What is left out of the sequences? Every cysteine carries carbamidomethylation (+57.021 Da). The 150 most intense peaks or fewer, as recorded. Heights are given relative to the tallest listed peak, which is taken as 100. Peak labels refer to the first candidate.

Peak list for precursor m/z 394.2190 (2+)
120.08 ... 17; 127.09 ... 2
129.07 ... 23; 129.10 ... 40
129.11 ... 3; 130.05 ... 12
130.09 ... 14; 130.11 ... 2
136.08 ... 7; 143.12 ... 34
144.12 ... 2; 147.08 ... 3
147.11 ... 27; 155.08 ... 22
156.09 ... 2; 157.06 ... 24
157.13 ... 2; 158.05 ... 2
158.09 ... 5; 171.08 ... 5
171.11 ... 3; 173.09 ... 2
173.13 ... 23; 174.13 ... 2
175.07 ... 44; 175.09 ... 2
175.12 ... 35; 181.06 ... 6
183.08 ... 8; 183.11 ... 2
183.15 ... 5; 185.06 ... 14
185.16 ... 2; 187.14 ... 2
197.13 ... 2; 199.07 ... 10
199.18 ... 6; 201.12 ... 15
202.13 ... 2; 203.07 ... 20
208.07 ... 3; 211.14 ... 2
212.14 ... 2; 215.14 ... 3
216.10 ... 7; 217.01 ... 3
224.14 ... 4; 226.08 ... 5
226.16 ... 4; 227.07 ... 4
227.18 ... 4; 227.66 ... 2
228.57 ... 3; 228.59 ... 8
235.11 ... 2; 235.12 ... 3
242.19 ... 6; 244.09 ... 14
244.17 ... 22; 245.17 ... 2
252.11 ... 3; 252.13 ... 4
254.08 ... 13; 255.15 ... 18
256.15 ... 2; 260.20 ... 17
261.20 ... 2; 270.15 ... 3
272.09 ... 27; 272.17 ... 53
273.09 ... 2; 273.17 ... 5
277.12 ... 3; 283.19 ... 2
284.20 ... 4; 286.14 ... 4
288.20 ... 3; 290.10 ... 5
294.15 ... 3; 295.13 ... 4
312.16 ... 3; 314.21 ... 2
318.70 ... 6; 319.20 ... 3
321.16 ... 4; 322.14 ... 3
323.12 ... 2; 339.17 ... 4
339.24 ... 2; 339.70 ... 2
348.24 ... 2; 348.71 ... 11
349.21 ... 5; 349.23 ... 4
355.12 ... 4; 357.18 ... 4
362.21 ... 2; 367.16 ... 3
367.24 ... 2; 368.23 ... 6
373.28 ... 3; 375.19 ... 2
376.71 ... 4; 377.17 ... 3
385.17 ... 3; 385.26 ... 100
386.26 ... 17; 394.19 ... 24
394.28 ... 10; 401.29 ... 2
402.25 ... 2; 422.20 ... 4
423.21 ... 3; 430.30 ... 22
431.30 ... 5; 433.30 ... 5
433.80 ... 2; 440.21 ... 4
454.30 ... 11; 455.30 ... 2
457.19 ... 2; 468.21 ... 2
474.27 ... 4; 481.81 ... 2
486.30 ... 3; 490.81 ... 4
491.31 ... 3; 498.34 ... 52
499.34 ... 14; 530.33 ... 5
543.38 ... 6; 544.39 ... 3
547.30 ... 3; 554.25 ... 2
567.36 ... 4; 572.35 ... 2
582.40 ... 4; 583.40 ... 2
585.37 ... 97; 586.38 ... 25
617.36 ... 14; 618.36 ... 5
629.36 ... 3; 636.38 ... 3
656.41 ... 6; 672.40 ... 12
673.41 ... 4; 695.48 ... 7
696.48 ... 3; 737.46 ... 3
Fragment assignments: 158.09 is y1-NH3 | 175.07 is a2 | 175.12 is y1 | 185.06 is b2-H2O | 203.07 is b2 | 272.09 is b3-H2O | 273.09 is b3-H2O M+1 | 288.20 is y2 | 290.10 is b3 | 401.29 is y3 | 498.34 is y4 | 499.34 is y4 M+1 | 567.36 is y5-H2O | 585.37 is y5 | 586.38 is y5 M+1 | 672.40 is y6 | 673.41 is y6 M+1
Candidates, best first:
1. DSSPLLR (confidence 0.95)
Elemental formula: C33H58N10O12
Calculated mass: 786.4236 Da
Share of listed intensity explained: 27%
Neutral mass: 786.423 Da
Residues the ladder does not order: none

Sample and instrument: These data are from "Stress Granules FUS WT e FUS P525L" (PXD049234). This sample is of Homo sapiens origin. The study characterises the protein content of stress granules in a neural human cell model carrying wild-type FUS or the ALS-linked FUS P525L mutant. Stress granules induced by arsenite were immunoprecipitated through GFP-tagged G3BP1, with beads-only controls, in triplicate. Sample conditions: material: stress granule immunoprecipitate; genotype: FUS P525L; treatment: anti-GFP pull-down (GFP-G3BP1); stress: sodium arsenite 0.5 mM. The enzyme used for digestion was trypsin. Instrument: Orbitrap Exploris 480; fragmentation: HCD.